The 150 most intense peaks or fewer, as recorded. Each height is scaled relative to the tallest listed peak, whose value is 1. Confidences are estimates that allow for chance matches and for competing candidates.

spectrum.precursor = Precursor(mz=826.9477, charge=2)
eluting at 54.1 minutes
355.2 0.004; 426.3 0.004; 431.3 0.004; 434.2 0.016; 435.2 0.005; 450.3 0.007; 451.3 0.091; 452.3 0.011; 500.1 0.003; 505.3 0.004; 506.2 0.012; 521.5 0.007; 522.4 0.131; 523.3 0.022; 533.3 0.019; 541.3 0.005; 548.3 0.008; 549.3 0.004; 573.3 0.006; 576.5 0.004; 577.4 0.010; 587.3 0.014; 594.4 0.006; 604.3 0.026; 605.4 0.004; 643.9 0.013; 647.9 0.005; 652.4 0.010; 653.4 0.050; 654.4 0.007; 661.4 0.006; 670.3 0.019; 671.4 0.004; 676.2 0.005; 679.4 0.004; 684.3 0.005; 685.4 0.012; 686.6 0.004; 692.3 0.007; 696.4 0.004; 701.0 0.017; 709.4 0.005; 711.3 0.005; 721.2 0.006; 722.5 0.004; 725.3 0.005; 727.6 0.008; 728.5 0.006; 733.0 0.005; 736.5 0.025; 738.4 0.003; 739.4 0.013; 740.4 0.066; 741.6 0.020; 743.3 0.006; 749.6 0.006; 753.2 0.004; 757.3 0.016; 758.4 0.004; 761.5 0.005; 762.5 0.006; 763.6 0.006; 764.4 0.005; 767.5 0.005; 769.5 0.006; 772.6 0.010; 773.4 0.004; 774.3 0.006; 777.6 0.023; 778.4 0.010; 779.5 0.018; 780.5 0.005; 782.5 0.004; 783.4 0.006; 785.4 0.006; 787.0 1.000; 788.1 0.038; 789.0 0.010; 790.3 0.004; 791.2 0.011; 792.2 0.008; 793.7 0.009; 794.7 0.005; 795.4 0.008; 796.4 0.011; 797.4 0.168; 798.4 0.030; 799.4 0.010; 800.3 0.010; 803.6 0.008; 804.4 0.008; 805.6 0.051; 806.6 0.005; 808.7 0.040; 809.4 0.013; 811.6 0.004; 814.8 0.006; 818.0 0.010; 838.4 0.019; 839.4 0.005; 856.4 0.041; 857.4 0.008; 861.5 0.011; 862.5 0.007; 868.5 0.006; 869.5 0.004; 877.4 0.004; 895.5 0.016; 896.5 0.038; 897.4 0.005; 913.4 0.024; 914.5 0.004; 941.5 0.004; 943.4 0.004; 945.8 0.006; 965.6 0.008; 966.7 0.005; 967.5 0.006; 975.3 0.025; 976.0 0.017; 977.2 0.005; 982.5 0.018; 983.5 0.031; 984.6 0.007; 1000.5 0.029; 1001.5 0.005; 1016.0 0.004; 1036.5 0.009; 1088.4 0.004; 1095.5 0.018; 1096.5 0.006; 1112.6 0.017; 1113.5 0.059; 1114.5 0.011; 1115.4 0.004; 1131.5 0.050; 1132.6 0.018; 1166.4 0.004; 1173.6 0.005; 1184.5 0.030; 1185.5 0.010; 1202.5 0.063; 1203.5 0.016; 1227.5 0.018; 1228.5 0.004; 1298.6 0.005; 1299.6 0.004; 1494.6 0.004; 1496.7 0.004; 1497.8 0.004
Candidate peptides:
1. GILAADESVGSMAK[TMTpro], probability 0.99
Mods: a TMTpro tag on K14; Chemical formula: C64[13C]7H122N16[15N]2O24S; Share of listed intensity explained: 30%; Backbone bonds with an ion: 6 of 13; Protein match: Fructose-bisphosphate aldolase C (ALDOC, P09972); Residues: 29-42; Protein's organism: Homo sapiens; Residues the ladder does not order: G1-S8
Fragment ions:
mz,ion
451.3,y1+
452.3,y1+ iso1
522.4,y2+
653.4,y3+
654.4,y3+ iso1
740.4,y4+
797.4,y5+
856.4,b9+
857.4,b9+ iso1
896.5,y6+
897.4,y6+ iso1
913.4,b10+
914.5,b10+ iso1
1000.5,b11+
1001.5,b11+ iso1
1113.5,b12-H2O+
1114.5,b12-H2O+ iso1
1131.5,b12+
1132.6,b12+ iso1
1184.5,b13-H2O+
1185.5,b13-H2O+ iso1
1202.5,b13+
1203.5,b13+ iso1

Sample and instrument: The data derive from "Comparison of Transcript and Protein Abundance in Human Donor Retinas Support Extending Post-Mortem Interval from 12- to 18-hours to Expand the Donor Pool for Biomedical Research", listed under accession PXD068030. Sample from Homo sapiens. Sample details: material: retina (macular punch inferior to fovea); mixed in multiplex: post-mortem interval 12 h and 18 h, 7 donors; fraction: high pH fraction 20% acetonitrile. Digest: trypsin. Spectra were recorded on Orbitrap Eclipse using CID fragmentation. Fragment masses are of low resolution, good to about 0.5 m/z.